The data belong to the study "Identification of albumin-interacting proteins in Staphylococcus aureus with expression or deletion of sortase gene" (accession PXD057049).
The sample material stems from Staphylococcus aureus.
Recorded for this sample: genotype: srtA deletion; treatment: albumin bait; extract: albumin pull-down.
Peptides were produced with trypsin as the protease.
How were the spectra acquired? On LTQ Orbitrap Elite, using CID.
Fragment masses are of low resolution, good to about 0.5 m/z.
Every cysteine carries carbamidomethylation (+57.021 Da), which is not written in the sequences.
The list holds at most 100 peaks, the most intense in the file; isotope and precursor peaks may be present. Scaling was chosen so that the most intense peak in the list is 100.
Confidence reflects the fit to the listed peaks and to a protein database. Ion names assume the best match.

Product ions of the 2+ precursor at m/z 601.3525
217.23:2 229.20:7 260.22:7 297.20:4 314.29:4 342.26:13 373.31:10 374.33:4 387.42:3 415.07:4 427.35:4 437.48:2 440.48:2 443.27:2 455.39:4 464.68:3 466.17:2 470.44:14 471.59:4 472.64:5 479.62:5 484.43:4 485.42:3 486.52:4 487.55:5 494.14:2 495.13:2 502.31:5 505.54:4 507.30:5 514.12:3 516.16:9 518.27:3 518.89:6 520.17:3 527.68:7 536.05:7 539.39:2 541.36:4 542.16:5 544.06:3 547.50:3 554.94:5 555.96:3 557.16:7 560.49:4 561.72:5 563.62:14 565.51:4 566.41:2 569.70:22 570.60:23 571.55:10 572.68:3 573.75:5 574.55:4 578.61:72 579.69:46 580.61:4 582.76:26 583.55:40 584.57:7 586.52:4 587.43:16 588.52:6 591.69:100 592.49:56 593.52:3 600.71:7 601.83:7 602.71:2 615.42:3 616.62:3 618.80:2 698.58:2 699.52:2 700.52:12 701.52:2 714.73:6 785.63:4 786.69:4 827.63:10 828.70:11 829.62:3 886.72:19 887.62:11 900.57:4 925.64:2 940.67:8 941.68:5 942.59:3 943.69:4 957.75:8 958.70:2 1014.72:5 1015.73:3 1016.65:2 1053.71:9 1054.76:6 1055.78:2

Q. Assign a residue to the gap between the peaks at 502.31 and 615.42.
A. The difference is 113.11, which corresponds to leucine or isoleucine (L/I), residue mass 113.08.

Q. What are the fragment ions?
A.
y5 587.43
y8-H2O(2+) 470.44
y6 700.52
y7 828.70
y9-NH3 1053.71
y4 516.16
y5 13C 588.52
y9-NH3 13C 1054.76
b4 502.31
b5 615.42
y7 13C 829.62
y3 387.42
y6 13C 701.52
a2 217.23

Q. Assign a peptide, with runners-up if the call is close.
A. MIEKIAELVR
Conf.: 99%

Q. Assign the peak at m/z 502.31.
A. The ion b4 accounts for m/z 502.31: the first 4 residues (MIEK), charge 1+.

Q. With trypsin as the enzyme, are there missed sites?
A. 1 in total, after K4.

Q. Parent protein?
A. DNA gyrase subunit A (gyrA, P20831), residues 273 to 282; the same sequence is also encoded elsewhere (other genes: 3).